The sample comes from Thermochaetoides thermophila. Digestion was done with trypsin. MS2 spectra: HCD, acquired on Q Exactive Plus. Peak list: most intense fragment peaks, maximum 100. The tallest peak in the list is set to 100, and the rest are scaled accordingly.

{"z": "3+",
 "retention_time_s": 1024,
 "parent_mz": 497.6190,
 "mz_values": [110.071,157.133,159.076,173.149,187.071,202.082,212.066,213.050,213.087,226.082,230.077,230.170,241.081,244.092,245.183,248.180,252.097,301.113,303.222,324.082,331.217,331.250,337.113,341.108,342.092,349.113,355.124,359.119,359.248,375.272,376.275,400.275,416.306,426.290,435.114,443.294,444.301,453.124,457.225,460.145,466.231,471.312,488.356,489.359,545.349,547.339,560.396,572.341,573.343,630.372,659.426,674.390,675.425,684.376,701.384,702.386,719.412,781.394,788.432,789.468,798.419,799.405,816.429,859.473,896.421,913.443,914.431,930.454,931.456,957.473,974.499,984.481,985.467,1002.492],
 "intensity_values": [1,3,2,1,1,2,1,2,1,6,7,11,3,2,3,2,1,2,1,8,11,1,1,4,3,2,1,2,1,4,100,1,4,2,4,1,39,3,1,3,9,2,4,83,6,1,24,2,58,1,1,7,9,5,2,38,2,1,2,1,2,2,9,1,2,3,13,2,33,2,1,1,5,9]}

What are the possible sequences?
1. (tmt)-TLEENDALK(tmt): 99%

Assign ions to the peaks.
y(1) = 376.275 | y(2) = 489.359 | y(2)^2 = 245.183 | y(3) = 560.396 | y(4) = 675.425 | y(5) = 789.468 | b(1) = 331.217 | b(2) = 444.301 | b(3) = 573.343 | b(4) = 702.386 | b(5) = 816.429 | b(6) = 931.456 | b(7) = 1002.492 | y(1)-17 = 359.248 | b(2)-18 = 426.290 | b(4)-18 = 684.376 | b(5)-18 = 798.419 | b(5)-17 = 799.405 | b(6)-18 = 913.443 | b(6)-17 = 914.431 | b(7)-18 = 984.481 | b(7)-17 = 985.467 | a(1) = 303.222 | a(2) = 416.306 | a(3) = 545.349 | a(4) = 674.390 | a(5) = 788.432 | a(7) = 974.499 | int DA-28 = 159.076 | int DA = 187.071 | int ND-28 = 202.082 | int EN-18 = 226.082 | int ND = 230.077 | int EN = 244.092 | int NDA = 301.113 | int END-18 = 341.108 | int END = 359.119 | whole tag = 230.170

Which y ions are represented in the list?
y1, y2, y3, y4 and y5.

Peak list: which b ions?
b1, b2, b3, b4, b5, b6 and b7.